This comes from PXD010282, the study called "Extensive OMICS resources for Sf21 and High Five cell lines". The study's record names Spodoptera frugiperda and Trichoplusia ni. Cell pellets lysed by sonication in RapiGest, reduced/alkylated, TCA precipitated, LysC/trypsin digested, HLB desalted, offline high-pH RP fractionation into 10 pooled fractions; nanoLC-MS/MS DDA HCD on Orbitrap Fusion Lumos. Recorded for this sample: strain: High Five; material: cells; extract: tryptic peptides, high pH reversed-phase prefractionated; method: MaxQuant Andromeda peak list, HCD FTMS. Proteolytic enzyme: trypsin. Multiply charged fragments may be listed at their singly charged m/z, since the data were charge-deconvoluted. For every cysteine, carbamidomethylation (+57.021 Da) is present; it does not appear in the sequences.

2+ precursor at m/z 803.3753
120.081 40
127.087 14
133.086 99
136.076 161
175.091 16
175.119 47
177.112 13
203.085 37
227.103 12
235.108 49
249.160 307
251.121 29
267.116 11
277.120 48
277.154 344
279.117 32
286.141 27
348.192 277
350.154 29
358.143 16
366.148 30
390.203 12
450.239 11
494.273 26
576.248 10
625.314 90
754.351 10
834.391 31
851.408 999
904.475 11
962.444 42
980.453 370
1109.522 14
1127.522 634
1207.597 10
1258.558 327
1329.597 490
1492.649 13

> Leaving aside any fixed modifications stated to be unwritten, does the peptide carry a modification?
None.

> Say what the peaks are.
120.081 (Imm-F); 136.076 (Imm-Y); 175.091 (internal-AM-CO); 175.119 (y1); 203.085 (internal-AM); 227.103 (internal-EP); 235.108 (internal-YA); 249.160 (a2); 251.121 (internal-MF-CO); 277.120 (internal-FE); 277.154 (b2); 279.117 (internal-MF); 348.192 (b3); 350.154 (internal-AMF); 358.143 (internal-PEM); 366.148 (internal-YAM); 494.273 (y4); 576.248 (internal-PEMFA); 625.314 (y5); 754.351 (y6); 834.391 (b7-H2O); 851.408 (y7); 962.444 (y8-H2O); 980.453 (y8); 1127.522 (y9); 1258.558 (y10); 1329.597 (y11); 1492.649 (y12)

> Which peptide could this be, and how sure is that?
1. LYAMFEPEMFATR, 99%

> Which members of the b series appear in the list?
b2 and b3.

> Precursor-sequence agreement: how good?
The theoretical value, m/z 803.3756, yields a relative error of -0.4 ppm.